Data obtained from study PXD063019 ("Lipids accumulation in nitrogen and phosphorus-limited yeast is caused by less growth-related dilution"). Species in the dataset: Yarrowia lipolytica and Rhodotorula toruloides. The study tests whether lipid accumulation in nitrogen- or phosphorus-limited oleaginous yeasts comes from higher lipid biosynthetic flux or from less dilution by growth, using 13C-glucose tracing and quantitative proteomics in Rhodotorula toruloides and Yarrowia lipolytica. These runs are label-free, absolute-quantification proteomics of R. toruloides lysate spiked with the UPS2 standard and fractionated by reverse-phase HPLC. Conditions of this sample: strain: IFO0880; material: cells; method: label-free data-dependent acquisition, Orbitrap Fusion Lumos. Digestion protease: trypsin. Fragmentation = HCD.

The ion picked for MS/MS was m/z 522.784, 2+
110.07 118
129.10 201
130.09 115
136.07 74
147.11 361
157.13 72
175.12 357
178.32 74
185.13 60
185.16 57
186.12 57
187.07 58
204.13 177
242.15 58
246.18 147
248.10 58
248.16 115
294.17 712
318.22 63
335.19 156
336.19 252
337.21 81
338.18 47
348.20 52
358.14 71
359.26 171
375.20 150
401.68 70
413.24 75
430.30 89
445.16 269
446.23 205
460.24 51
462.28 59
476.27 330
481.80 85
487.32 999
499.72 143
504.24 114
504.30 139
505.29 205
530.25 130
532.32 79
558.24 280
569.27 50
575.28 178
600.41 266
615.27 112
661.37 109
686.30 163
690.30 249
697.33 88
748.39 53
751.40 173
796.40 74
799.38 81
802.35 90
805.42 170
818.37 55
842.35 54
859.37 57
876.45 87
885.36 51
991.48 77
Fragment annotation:
y1 +K 147.11
y2 +V 246.18
y3 +L 359.26
y4 +A 430.30
y5 +G 487.32
y6 +I 600.41
y7 +C(+47.98) 751.40
b2 +RH 294.17
b3 +C(+47.98) 445.16
b4 +I 558.24
b5 +G 615.27
b6 +A 686.30
b7 +L 799.38
y1-H2O 129.10
y1-NH3 130.09
a4 530.25
internal AL-CO 157.13
internal AL 185.13
internal IGA 242.15
imm H 110.07
Assignment: RHC(+47.98)IGALVK (confidence 0.90)
Bonds covered: 7 of 8; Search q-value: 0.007